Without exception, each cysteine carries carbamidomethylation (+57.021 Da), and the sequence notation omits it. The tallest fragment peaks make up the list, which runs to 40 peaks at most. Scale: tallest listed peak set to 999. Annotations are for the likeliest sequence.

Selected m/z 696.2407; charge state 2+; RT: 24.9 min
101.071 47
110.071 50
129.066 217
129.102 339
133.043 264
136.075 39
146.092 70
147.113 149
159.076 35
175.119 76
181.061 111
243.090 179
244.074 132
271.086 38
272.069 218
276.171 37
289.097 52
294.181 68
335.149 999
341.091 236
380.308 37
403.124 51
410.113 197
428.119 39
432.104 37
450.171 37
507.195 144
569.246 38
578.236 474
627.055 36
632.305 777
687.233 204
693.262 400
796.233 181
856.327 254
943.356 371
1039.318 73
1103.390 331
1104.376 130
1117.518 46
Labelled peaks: 101.07 (a(1)); 129.07 (internal AG); 133.04 (imm(C(cam))); 136.08 (imm(Y)); 175.12 (y(1)); 271.09 (b(2)-18); 272.07 (b(2)-17); 289.10 (b(2)); 335.15 (y(2)); 432.10 (b(3)-17); 450.17 (y(3)); 507.20 (y(4)); 578.24 (y(5)); 687.23 (precursor-18^2); 693.26 (y(6)); 796.23 (b(6)-18); 856.33 (y(7)); 943.36 (y(8)); 1039.32 (b(9)-18); 1103.39 (y(9))
Candidates: {"QCCSYDAGDCR": "high"}
Mods: only the fixed ones
Calculated mass: 1390.4700 Da
Error: -2.3 ppm
Protein match: Uncharacterized protein (MEDL_34386, A0A8S3SSJ3)
Protein positions: 81-91
Taxon: Mytilus edulis
Order not shown by the fragments: Q1-C2

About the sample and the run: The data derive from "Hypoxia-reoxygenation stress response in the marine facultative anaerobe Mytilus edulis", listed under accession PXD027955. organism=Mytilus edulis. Sample details: material: digestive gland mitochondria; extract: phosphoprotein enrichment; treatment: normoxic control. The enzyme used for digestion was trypsin. MS instrument: Q Exactive.